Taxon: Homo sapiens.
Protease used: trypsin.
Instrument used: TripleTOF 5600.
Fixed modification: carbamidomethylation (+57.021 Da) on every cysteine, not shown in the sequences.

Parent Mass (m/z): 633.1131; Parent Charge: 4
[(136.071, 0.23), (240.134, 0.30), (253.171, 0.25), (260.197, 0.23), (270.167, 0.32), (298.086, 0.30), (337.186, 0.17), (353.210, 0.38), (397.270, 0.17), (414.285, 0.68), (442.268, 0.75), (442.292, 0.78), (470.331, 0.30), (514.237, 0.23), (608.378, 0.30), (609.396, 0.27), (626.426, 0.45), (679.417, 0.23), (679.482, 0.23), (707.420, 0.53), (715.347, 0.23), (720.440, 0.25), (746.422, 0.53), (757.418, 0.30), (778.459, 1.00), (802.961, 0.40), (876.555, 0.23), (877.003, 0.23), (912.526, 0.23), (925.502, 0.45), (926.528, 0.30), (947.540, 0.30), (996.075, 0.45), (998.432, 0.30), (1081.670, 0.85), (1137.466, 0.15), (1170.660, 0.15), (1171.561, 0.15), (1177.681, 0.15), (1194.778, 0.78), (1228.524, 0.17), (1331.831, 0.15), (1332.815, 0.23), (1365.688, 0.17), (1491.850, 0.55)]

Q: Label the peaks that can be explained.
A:
778.459: b8
1081.670: y9
1194.778: y10
1491.850: y12
707.420: b7
746.422: y12^2+
996.075: y17^2+
626.426: y5
802.961: y13^2+
270.167: b5^2+
240.134: int PAA
470.331: y4
757.418: b20^3+
947.540: y16^2+
609.396: y5-NH3
253.171: b2-NH3
260.197: y2
337.186: int APPA
1331.831: y11

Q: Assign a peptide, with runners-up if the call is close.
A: RLTAPPAAFLCHLDNLLRPLLK
Assignment confidence: 99%